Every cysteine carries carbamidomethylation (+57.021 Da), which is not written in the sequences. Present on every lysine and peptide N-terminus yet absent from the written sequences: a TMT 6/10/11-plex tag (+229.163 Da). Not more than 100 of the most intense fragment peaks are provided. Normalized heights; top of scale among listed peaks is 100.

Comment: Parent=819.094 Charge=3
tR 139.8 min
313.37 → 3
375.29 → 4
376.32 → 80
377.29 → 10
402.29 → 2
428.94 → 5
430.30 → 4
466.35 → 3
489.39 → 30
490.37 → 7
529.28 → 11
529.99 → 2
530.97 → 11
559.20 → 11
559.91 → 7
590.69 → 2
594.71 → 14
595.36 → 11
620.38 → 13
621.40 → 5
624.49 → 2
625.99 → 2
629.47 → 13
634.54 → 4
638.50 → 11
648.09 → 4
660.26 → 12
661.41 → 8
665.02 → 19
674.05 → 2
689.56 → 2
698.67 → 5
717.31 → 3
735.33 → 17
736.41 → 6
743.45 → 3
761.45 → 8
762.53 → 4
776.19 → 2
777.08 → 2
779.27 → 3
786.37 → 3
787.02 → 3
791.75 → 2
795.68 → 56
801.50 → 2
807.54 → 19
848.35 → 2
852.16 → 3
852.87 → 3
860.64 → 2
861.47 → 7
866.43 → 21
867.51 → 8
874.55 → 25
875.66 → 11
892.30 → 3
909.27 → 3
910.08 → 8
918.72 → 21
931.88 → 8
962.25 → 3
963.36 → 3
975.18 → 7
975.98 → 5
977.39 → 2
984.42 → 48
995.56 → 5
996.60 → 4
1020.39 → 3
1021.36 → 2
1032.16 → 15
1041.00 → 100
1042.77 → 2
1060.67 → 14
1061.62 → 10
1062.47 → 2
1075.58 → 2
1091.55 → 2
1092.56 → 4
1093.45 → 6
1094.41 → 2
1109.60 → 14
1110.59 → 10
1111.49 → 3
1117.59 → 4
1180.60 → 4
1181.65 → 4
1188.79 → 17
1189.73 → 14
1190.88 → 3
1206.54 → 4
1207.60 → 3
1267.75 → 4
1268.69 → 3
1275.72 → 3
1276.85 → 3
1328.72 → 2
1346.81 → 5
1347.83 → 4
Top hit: SLVMTLGEGASANEMDMLK (99%)
PTMs: only the fixed ones
Formula: C98[13C]8H181N23[15N]2O34S3
Share of listed intensity explained: 64%
Neutral mass: 2454.260 Da
Order not shown by the fragments: S1-L2, G7-E8
Matched peaks: y1 = 376.32, y1 isotope = 377.29, a2 = 402.29, b2 = 430.30, y2 = 489.39, y2 isotope = 490.37, b3 = 529.28, b9++ = 559.20, b10++ = 594.71, y3 = 620.38, y3 isotope = 621.40, b11-H2O++ = 629.47, y9++ = 634.54, b11++ = 638.50, b4 = 660.26, b12-H2O++ = 665.02, y4 = 735.33, y4 isotope = 736.41, b5-H2O = 743.45, b5 = 761.45, b5 isotope = 762.53, b14++ = 795.68, y5 = 866.43, y5 isotope = 867.51, b6 = 874.55, b6 isotope = 875.66, b16++ = 918.72, b17++ = 984.42, y6 = 995.56, b8 = 1060.67, b8 isotope = 1061.62, y7-H2O = 1091.55, y7 = 1109.60, y7 isotope = 1110.59, b9 = 1117.59, y8 = 1180.60, y8 isotope = 1181.65, b10 = 1188.79, b10 isotope = 1189.73, y9 = 1267.75, y9 isotope = 1268.69, b11 = 1275.72, b12 = 1346.81, b12 isotope = 1347.83

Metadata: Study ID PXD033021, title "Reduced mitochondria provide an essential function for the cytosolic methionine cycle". Taxonomy: Paratrimastix pyriformis. Conditions of this sample: material: cells; tmt channels: differential centrifugation subcellular fractions (LOPIT). Digestion: trypsin. Instrument: Orbitrap Fusion (fragmentation by CID). MS2 resolution: low (0.5 m/z tolerance).